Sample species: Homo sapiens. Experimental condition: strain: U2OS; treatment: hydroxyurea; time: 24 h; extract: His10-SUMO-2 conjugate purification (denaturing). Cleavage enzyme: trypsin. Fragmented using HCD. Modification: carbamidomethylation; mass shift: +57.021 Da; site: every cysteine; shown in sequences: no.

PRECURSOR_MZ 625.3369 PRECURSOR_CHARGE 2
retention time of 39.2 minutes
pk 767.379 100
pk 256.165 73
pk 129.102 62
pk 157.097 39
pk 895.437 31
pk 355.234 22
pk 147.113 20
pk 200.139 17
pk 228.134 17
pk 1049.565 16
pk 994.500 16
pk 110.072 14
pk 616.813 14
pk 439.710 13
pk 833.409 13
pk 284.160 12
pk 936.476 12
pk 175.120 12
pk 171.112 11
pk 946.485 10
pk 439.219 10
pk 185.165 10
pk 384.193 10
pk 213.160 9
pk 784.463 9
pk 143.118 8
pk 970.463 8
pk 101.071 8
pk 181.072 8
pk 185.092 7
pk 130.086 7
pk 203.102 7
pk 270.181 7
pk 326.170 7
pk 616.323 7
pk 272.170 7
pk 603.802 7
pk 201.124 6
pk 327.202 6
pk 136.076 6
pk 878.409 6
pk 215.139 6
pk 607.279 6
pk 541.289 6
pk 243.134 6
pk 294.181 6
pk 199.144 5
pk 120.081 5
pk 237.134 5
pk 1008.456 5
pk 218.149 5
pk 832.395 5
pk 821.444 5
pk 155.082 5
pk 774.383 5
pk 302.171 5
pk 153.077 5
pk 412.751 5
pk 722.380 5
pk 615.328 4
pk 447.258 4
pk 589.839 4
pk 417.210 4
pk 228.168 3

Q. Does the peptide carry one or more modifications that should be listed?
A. Yes. Modification entry: carbamylation on the N-terminus.

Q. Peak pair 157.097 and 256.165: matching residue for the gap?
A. The spacing comes out at 99.068. That corresponds to valine (V), residue mass 99.068.

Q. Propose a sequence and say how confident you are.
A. [Carbamyl]-IVVQPETQHR
Match confidence: 99%
Lower-ranked matches: nothing close

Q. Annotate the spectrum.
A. 767.38 -> y6, 256.17 -> b2, 129.10 -> a1, 157.10 -> b1, 895.44 -> y7, 355.23 -> b3, 200.14 -> internal VQ-CO, 228.13 -> internal VQ, 994.50 -> y8, 110.07 -> imm. H, 439.71 -> y7-NH3^2, 175.12 -> y1, 439.22 -> y7-H2O^2, 384.19 -> y6^2, 101.07 -> imm. Q, 327.20 -> internal VVQ, 878.41 -> y7-NH3, 541.29 -> y4, 199.14 -> internal VV, 228.17 -> a2